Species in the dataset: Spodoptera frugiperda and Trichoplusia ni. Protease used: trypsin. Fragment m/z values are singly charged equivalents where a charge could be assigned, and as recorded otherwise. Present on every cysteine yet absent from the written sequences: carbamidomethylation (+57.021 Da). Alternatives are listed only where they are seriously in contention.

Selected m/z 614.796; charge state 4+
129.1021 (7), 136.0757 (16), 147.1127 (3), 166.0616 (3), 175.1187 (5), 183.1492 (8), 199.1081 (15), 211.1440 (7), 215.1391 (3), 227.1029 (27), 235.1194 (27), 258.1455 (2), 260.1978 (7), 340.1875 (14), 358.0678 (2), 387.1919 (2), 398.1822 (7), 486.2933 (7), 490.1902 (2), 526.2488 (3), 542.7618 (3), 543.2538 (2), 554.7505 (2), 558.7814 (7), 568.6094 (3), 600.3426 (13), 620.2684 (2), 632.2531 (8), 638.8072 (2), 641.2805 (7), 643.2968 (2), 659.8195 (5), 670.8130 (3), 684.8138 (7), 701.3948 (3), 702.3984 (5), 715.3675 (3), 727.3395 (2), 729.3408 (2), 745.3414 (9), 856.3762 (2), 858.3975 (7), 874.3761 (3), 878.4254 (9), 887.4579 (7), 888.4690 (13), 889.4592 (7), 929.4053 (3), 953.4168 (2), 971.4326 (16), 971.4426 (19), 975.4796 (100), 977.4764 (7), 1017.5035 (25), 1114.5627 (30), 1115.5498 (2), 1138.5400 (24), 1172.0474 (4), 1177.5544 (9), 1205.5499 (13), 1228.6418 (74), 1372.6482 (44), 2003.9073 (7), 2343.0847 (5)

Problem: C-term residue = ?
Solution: Lysine [K].

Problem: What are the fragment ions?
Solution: {"y1": 147.1127, "y2": 260.1978, "y4": 486.2933, "y5": 600.3426, "y6": 715.3675, "y7": 878.4254, "y8": 975.4796, "y9": 1138.5400, "y11": 1372.6482, "y17": 2003.9073, "y20": 2343.0847, "y20 2+": 1172.0474, "b2": 211.1440, "b3": 340.1875, "b10 2+": 542.7618, "b12 2+": 659.8195, "y1-H2O": 129.1021, "a2": 183.1492, "int(PE-CO)": 199.1081, "int(PE)": 227.1029, "int(PH)": 235.1194, "int(PHY)": 398.1822, "int(PEIGE)": 526.2488, "int(PEIGED)": 641.2805, "imm Y": 136.0757}

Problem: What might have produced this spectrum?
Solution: LPEIGEDSKDPHYPYDNPELK
Certainty: 99%
Also possible: none

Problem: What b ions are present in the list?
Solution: b2, b3, b10 and b12.

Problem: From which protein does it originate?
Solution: NADH dehydrogenase [ubiquinone] 1 beta subcomplex subunit 8, mitochondrial (LOC113492513, A0A7E5VBW7, Trichoplusia ni), residues 76 to 96.